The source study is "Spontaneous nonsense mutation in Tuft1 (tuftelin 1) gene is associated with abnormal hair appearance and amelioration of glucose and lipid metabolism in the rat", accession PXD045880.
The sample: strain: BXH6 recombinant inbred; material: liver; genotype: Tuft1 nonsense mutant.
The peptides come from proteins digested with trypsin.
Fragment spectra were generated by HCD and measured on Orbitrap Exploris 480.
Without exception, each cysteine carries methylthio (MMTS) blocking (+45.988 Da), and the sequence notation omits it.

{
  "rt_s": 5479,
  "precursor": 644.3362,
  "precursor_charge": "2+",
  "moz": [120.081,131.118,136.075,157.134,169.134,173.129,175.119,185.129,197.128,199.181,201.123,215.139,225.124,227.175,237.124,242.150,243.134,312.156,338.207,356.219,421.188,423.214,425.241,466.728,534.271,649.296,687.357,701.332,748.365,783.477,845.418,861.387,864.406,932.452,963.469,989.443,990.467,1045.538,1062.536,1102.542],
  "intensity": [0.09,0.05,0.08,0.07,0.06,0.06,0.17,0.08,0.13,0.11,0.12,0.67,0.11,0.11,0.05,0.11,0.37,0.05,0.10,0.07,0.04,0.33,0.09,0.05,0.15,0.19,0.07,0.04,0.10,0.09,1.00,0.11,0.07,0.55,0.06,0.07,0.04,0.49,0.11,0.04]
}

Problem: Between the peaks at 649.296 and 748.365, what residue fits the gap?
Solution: The residue mass of valine (V) is 99.068, which matches the gap of 99.069.

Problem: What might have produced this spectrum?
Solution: EILSPVDIMDR (prob. 0.99)

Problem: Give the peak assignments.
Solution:
169.134,internal PV-CO
173.129,internal LS-CO
175.119,y1+
197.128,internal PV
199.181,internal IL-CO
201.123,internal LS
215.139,a2+
225.124,b2-H2O+
227.175,internal IL
243.134,b2+
312.156,internal PVD
338.207,b3-H2O+
356.219,b3+
421.188,y3+
423.214,y7++
425.241,b4-H2O+
466.728,y8++
534.271,y4+
649.296,y5+
748.365,y6+
845.418,y7+
932.452,y8+
1045.538,y9+

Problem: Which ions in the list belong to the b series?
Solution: b2 and b3.

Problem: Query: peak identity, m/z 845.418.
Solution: For m/z 845.418, the assignment is y7+: the last 7 residues (PVDIMDR), charge 1+.